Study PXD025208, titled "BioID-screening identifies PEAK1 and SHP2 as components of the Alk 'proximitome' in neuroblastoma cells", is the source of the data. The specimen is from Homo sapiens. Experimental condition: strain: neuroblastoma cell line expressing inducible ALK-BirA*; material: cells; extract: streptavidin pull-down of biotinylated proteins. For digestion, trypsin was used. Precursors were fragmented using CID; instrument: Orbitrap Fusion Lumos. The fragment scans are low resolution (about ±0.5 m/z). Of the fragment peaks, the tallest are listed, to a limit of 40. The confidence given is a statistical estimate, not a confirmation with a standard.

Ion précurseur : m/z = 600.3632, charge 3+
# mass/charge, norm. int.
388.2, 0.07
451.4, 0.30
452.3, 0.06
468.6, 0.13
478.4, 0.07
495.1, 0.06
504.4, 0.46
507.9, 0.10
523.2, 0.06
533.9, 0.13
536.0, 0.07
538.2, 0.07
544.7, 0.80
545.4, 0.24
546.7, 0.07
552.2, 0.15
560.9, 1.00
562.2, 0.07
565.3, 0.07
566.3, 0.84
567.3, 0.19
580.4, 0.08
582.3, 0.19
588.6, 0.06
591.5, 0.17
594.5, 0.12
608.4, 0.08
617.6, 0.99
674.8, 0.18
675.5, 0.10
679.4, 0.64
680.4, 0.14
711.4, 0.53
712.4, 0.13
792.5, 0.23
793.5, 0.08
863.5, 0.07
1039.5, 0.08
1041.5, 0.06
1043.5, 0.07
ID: MFK(tmtpro)PQALLDK(tmtpro)
Match confidence: firm
PTMs: a TMTpro tag on K3 and a TMTpro tag on K10 | Chemical formula: C71[13C]14H141N15[15N]4O20S | Precursor mass error: +0.3 ppm | Share of listed intensity explained: 78% | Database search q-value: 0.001 | From protein: Fermitin family homolog 2 (FERMT2, Q96AC1) | Taxon: Homo sapiens | Residues whose order the peaks leave open: M1-F2, P4-Q5
Ions assigned: y1 at 451.4 | y1 iso1 at 452.3 | b5 2+ at 468.6 | b6 2+ at 504.4 | y8 3+ at 507.9 | y7 2+ at 544.7 | b7 2+ at 560.9 | y2 at 566.3 | y2 iso1 at 567.3 | parent-H2O 3+ at 594.5 | b8-H2O 2+ at 608.4 | b8 2+ at 617.6 | b9 2+ at 674.8 | y3 at 679.4 | y3 iso1 at 680.4 | b3 at 711.4 | b3 iso1 at 712.4 | y4 at 792.5 | y4 iso1 at 793.5 | y5 at 863.5